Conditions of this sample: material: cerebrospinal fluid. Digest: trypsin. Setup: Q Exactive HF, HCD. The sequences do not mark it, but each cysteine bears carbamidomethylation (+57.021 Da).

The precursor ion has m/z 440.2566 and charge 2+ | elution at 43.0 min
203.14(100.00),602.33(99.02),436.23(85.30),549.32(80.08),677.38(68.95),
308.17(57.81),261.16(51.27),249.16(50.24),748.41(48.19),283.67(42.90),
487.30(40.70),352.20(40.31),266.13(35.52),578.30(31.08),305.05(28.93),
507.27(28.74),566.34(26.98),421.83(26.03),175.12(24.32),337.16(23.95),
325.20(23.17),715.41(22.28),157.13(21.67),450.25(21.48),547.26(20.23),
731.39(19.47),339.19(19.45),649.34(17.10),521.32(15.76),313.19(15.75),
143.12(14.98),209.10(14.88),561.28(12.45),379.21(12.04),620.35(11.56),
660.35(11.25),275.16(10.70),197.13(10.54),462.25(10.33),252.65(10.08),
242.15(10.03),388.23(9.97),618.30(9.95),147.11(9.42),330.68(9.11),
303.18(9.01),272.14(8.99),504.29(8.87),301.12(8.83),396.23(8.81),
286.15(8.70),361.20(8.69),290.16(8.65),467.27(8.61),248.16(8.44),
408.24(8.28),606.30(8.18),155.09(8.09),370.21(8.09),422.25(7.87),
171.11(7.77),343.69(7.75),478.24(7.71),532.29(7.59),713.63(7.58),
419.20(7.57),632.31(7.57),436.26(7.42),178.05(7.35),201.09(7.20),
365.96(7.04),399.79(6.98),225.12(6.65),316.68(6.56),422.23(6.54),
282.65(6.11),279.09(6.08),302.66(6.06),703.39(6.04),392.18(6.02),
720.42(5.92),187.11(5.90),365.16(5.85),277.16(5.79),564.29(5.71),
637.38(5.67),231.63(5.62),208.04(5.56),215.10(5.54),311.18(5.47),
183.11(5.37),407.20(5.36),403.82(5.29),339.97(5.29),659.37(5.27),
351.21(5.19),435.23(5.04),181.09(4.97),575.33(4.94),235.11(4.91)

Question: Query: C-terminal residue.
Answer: Leucine or isoleucine, written L/I.

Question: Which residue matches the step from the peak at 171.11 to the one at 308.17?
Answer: The spacing comes out at 137.06. That corresponds to histidine (H), residue mass 137.06.

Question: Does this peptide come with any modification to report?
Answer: Negative.

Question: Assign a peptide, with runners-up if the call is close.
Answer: VAHQLQAL
Conf.: high, 98%

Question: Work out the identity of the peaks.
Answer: 203.14 is y2+; 171.11 is b2+; 308.17 is b3+; 436.23 is b4+; 549.32 is b5+; 275.16 is b5++; 677.38 is b6+; 339.19 is b6++; 748.41 is b7+; 313.19 is y3-H2O+; 290.16 is b3-H2O+; 419.20 is b4-NH3+; 532.29 is b5-NH3+; 659.37 is b6-H2O+; 660.35 is b6-NH3+; 330.68 is b6-NH3++; 731.39 is b7-NH3+; 143.12 is a2+; 408.24 is a4+; 521.32 is a5+; 720.42 is a7+; 337.16 is int. AHQ; 370.21 is int. QLQ; 379.21 is int. HQL; 450.25 is int. AHQL; 507.27 is int. HQLQ

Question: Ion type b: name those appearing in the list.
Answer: b2, b3, b4, b5, b6 and b7.

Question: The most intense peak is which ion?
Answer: The ion y2+ gives the peak at m/z 203.14; it corresponds to the last 2 residues (AL), charge 1+.

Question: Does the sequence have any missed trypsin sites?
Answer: No missed cleavages.